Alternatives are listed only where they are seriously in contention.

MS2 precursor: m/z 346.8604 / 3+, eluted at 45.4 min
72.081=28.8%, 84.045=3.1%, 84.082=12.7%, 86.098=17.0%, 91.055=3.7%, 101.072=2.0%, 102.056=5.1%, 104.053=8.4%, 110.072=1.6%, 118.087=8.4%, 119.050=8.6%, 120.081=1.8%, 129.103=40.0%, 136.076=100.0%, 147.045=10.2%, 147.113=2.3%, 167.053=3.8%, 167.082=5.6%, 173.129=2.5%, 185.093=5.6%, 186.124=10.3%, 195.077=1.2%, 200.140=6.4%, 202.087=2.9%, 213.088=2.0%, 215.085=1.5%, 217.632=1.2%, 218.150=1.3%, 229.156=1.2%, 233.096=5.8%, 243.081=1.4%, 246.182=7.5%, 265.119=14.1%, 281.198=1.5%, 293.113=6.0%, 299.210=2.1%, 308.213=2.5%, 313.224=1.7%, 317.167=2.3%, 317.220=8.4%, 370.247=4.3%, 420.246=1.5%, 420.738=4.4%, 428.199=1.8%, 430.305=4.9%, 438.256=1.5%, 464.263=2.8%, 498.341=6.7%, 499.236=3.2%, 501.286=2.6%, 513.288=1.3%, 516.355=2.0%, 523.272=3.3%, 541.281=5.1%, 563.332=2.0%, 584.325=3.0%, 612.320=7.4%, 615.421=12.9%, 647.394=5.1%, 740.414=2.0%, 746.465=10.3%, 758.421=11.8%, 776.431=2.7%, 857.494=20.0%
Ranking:
1. YEMGKIAKV	99%
Precursor error: +1.4 ppm; Bond coverage: 7 of 8; Protein: Serine/threonine-protein phosphatase 2A regulatory subunit B'' subunit alpha (PPP2R3A, Q06190); Protein positions: 747-755; Neutral mass: 1037.559 Da; Stretches of unproven order: G4-K5
Annotated peaks: [(118.087, "y1"), (246.182, "y2"), (317.220, "y3"), (430.305, "y4"), (615.421, "y6"), (308.213, "y6 2+"), (746.465, "y7"), (438.256, "y8 2+"), (293.113, "b2"), (229.156, "y2-NH3"), (299.210, "y3-H2O"), (857.494, "y8-H2O"), (265.119, "a2"), (186.124, "int(GK)"), (200.140, "int(AK)"), (313.224, "int(KIA)"), (317.167, "int(MGK)"), (370.247, "int(GKIA)"), (72.081, "imm(V)"), (84.045, "imm(E-H2O)"), (84.082, "imm(K-NH3)"), (86.098, "imm(L/I)"), (102.056, "imm(E)"), (104.053, "imm(M)"), (136.076, "imm(Y)")]

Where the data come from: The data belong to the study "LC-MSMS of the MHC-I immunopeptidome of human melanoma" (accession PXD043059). The sample was taken from Homo sapiens. Sample details: extract: MHC class I immunoprecipitated peptides. No protease digestion was performed before the peptides were measured. Instrument used: orbitrap.